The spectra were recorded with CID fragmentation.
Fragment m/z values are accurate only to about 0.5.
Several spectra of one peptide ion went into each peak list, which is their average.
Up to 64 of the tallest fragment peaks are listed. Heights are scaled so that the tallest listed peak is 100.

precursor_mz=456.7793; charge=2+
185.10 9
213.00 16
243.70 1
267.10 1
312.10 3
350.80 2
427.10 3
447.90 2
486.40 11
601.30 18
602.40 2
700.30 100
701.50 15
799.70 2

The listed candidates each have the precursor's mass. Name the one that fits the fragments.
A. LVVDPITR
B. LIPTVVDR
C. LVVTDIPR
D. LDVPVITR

Answer: A
Tally of matched b and y ions: 9 for A, 1 for B, 6 for C and 1 for D.

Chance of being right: 99%
Peak identities:
185.10 a2
213.00 b2
312.10 b3
427.10 b4
486.40 y4
601.30 y5
602.40 y5 M+1
700.30 y6